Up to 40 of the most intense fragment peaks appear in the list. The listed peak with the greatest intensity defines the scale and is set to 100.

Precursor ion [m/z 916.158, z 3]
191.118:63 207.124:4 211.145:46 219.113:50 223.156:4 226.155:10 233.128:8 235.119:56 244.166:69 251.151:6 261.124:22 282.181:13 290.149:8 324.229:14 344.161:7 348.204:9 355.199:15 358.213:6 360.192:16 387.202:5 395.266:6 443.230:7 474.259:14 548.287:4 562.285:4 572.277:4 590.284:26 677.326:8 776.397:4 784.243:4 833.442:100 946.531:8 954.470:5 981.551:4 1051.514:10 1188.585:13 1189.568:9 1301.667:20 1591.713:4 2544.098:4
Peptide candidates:
1. AFAPILPHLAEEVFQHIPYVTEPK (90%)
Modified residues: none
Elemental formula: C132H196N30O34
Theoretical neutral mass: 2745.4530 Da
Share of listed intensity explained: 85%
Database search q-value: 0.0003
Protein: Isoleucine--tRNA ligase, mitochondrial (Iars2, Q8BIJ6)
Location: 833-856
Stretches of unproven order: A1-F2, I5-H16, P18-V20, T21-E22, P23-K24
Identified fragments: 191.118 is a2; 207.124 is int PH-CO; 211.145 is int PI; 219.113 is b2; 223.156 is int HL-CO; 226.155 is y2-H2O; 233.128 is int PY-CO; 235.119 is int PH; 244.166 is y2; 251.151 is int HL; 261.124 is int PY; 282.181 is int API; 290.149 is b3; 324.229 is int PIL; 348.204 is int LPH; 355.199 is y3-H2O; 360.192 is int PYV; 387.202 is b4; 395.266 is int APIL; 474.259 is y4; 548.287 is int PHLAE; 590.284 is int PYVTE; 677.326 is int PHLAEE; 833.442 is y7; 946.531 is y8

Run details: The sample under study is from Mus musculus. Sample conditions: material: heart mitochondria; extract: digitonin, BN-PAGE gel slices. Proteolytic enzyme: trypsin. Acquired on Q Exactive. Fragments with a clear isotope pattern were recalculated as singly charged ions.